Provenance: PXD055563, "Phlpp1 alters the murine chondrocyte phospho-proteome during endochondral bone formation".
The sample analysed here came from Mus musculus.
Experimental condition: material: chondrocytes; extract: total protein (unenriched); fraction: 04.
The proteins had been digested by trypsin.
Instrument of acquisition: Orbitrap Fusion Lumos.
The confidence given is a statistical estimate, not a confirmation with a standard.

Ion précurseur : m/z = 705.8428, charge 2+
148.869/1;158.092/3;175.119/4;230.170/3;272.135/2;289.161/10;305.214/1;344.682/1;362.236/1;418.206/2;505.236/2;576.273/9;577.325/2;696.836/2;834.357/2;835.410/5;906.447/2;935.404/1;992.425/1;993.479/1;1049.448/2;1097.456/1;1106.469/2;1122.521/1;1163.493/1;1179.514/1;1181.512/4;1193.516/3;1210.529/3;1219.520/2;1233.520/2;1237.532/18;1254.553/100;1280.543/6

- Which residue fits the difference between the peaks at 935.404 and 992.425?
  Delta = 57.021; match: glycine (G) (residue mass 57.021).

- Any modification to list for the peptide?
  Yes, it carries a TMTpro tag on the N-terminus.

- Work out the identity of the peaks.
  158.092 y1-17
175.119 y1
272.135 y3-17
289.161 y3
305.214 tag ion
362.236 b1
418.206 y4
505.236 y5
576.273 y6
577.325 b4
696.836 precursor-18(2+)
834.357 y8
835.410 b6
906.447 b7
935.404 y9
992.425 y10
993.479 b8
1049.448 y11
1122.521 b9

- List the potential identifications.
  (+304.21)-GGGTEEASEGGR (firm, 99%)

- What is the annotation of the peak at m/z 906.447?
  Ion b7 is the peak at m/z 906.447: the first 7 residues (GGGTEEA), charge 1+.

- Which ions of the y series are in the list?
  y1, y3, y4, y5, y6, y8, y9, y10 and y11.

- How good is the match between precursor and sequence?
  Theory gives m/z 705.8426; the error is then +0.2 ppm.

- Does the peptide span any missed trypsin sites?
  None.